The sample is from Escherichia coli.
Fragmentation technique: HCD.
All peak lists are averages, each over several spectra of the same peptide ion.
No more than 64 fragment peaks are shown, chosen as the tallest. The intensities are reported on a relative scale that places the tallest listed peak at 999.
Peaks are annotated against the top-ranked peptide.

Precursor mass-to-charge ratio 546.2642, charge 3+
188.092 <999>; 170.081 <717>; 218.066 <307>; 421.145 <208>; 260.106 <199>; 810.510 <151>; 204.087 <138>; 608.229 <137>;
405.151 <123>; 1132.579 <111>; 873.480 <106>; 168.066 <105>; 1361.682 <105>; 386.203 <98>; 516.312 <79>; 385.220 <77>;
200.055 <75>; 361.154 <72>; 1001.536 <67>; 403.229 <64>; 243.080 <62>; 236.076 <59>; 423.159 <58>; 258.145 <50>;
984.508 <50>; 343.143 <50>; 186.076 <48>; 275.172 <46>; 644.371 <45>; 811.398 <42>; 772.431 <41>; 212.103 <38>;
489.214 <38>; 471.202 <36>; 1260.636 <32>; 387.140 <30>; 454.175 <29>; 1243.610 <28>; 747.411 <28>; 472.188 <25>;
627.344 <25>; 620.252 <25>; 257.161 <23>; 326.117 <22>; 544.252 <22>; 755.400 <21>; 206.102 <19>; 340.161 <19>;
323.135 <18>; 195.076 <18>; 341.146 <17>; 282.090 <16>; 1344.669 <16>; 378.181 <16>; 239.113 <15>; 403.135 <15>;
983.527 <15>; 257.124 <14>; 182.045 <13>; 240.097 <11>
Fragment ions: y2 at 275.172; y3 at 403.229; y4 at 516.312; y5 at 644.371; y6 at 772.431; y7 at 873.480; y8 at 1001.536; b2 at 260.106; b3 at 361.154; b4 at 489.214; y2-H2O at 257.161; y2-NH3 at 258.145; y3-H2O at 385.220; y3-NH3 at 386.203; y5-NH3 at 627.344; y6-NH3 at 755.400; y8-H2O at 983.527; y8-NH3 at 984.508; b2-NH3 at 243.080; b3-H2O at 343.143; b4-H2O at 471.202; b4-NH3 at 472.188
Candidate peptides: {"MQTQM[Oxidation]QTQQIQQK": "secure, 99%"}
Share of listed intensity explained: 25% | Bonds covered: 10 of 12 | Order taken from the database: M1-Q2, Q12-K13